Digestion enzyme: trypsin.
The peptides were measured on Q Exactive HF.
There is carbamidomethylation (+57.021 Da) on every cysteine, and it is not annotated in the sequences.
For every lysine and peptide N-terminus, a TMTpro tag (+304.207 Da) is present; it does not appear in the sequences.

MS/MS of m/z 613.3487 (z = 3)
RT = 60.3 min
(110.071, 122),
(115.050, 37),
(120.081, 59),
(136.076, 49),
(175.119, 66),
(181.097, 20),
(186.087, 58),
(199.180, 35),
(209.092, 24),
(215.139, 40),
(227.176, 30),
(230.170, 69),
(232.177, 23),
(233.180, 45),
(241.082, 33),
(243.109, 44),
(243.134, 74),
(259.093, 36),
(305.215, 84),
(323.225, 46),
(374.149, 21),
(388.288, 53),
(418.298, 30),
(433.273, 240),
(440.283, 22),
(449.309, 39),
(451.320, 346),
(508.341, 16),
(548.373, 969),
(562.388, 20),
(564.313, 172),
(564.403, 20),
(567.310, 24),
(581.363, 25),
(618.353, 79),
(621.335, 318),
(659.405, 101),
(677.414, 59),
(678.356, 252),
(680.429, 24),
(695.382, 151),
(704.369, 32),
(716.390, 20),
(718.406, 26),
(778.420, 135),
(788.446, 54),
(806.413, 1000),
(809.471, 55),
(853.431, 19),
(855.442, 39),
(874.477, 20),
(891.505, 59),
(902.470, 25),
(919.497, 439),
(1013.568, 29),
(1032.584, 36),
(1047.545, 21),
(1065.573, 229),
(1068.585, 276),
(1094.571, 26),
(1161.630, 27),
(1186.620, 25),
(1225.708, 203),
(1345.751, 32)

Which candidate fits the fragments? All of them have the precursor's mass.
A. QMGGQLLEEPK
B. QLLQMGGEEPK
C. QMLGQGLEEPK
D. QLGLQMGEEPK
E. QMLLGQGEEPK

A; QMGGQLLEEPK. In terms of matched b and y ions, the counts are 11 for A, 6 for B, 8 for C, 6 for D and 7 for E.

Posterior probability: 0.99
Ion assignments: y1 +K = 451.320; y2 +P = 548.373; y3 +E = 677.414; b1 +Q = 433.273; b2 +M = 564.313; b3 +G = 621.335; b4 +G = 678.356; b5 +Q = 806.413; b6 +L = 919.497; b7 +L = 1032.584; b8 +E = 1161.630; y3-H2O = 659.405; y4-H2O = 788.446; b6-NH3 = 902.470; a5 = 778.420; a6 = 891.505; int GG = 115.050; int GQ = 186.087; int LL-CO = 199.180; int LE-CO = 215.139; int LL = 227.176; int EE-H2O = 241.082; int GGQ = 243.109; int LE = 243.134; int EE = 259.093; int MGGQ = 374.149; tag ion = 305.215